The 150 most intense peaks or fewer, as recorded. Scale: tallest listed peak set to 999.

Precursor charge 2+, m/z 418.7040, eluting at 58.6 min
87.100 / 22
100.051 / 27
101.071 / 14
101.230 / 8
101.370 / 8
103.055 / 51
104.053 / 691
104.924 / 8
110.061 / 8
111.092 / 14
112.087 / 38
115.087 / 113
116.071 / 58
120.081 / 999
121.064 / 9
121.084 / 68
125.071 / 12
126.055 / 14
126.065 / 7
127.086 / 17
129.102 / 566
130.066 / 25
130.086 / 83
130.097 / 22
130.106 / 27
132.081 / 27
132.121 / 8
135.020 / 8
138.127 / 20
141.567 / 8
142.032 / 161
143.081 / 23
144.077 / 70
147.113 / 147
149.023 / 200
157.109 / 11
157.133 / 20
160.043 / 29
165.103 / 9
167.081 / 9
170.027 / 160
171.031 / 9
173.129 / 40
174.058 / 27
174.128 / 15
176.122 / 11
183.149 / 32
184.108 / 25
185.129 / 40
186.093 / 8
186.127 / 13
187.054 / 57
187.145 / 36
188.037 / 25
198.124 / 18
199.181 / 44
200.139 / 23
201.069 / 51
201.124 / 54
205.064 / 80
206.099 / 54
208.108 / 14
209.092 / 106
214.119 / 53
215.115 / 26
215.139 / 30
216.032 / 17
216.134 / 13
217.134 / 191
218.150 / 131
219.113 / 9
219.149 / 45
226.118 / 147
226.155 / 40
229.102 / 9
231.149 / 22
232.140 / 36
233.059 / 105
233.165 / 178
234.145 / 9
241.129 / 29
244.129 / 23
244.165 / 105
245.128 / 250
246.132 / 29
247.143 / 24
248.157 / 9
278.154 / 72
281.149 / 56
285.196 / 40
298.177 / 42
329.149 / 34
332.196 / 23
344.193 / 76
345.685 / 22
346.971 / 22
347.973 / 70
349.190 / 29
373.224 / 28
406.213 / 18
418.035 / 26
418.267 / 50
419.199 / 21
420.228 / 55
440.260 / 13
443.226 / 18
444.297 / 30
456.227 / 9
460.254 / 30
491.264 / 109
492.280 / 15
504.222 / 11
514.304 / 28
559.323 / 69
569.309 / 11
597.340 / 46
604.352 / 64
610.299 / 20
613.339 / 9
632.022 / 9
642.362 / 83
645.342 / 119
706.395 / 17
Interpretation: CELAAAMK, probability 98%
Calculated mass: 835.3932 Da; Mass error: +0.3 ppm; Bond coverage: 5 of 7; Protein: Lysozyme C (LYZ, P00698); Location: 24-31; Taxon: Gallus gallus; Observed mass: 835.393 Da; Stretches of unproven order: C1-E2
Annotated peaks:
* 104.053 = imm M
* 129.102 = y1-H2O
* 130.086 = y1-NH3
* 147.113 = y1
* 205.064 = a2
* 233.059 = b2
* 278.154 = y2
* 349.190 = y3
* 491.264 = y5
* 604.352 = y6

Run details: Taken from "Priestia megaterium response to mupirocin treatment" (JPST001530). Derived from Priestia megaterium NBRC 15308 = ATCC 14581. The sample: strain: NBRC 15308 (ATCC 14581). The protease here was trypsin. Instrument = Q Exactive.